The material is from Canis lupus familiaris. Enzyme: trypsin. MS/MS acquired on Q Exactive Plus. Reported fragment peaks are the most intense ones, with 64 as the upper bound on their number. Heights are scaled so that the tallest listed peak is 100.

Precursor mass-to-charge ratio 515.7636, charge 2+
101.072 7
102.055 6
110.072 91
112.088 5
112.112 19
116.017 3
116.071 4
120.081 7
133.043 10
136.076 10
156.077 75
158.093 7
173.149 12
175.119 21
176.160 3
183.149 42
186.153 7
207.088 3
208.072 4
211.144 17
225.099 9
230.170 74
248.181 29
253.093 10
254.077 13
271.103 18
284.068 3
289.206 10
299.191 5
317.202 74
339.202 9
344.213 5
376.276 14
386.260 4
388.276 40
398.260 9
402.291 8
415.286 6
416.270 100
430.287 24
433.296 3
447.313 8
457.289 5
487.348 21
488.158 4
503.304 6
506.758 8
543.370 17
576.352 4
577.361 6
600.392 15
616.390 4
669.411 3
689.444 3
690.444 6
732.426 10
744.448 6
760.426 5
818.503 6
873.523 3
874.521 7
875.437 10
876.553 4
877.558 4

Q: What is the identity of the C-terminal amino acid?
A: Histidine, symbol H.

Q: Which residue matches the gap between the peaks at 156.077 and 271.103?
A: Observed 115.026, residue mass 115.027, matched to asparagine (N) with deamidation.

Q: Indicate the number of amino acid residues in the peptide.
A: Length: 7 residues.

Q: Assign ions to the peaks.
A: 156.08 y1 +H, 271.10 y2 +N(deam), 488.16 y4 +GC(cam), 317.20 b1 +(tmt)-S, 430.29 b2 +L, 543.37 b3 +L, 600.39 b4 +G, 760.43 b5 +C(cam), 253.09 y2-18, 254.08 y2-17, 289.21 a1, 402.29 a2, 732.43 a5, 506.76 precursor-18^2, 110.07 immonium H, 133.04 immonium C(cam), 230.17 tag ion

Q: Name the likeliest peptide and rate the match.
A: (tmt)-SLLGC(cam)N(deam)H
Probability correct: 99%

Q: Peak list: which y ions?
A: y1, y2 and y4.

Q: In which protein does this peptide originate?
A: Hemopexin (HPX, A0A8C0T7L3), residues 452 to 458.

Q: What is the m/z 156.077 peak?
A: The ion at m/z 156.077 is y1, corresponding to the last residue (H), charge 1+.

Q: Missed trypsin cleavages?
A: No.